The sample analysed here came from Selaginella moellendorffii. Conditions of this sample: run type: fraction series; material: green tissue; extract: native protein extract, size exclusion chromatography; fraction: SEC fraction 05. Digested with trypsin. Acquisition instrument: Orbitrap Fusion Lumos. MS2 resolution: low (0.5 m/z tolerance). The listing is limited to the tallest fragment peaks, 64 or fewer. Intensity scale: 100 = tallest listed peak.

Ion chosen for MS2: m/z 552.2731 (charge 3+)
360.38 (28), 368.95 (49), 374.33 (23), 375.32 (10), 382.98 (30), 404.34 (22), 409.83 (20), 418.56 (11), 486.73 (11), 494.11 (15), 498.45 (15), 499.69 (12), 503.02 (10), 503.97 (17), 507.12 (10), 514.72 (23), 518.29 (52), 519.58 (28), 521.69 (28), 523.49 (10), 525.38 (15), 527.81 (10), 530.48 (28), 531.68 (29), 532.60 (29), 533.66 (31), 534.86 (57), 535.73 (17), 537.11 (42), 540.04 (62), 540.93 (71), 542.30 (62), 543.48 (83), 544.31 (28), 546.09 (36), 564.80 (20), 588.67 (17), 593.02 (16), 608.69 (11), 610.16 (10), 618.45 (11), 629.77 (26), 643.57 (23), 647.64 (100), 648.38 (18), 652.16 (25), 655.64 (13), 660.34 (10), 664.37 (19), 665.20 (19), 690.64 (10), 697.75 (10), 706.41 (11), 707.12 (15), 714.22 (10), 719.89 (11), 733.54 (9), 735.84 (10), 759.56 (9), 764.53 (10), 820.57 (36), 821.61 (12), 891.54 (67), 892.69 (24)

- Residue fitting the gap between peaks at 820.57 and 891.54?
  For a gap of 70.97, the match is alanine (A), with residue mass 71.04.

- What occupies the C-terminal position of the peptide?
  Lysine, written K.

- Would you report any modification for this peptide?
  Modifications to report: none.

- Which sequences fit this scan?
  - HDKGNLVASDDSATPK [very high, 98%]

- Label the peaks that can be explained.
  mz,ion
891.54,y9
820.57,y8
382.98,b7^2+
519.58,b10^2+
892.69,y9 13C
821.61,y8 13C
618.45,y6
418.56,b8^2+
706.41,b14^2+
764.53,b7
759.56,y15^2+

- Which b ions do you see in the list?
  b7, b8, b10 and b14.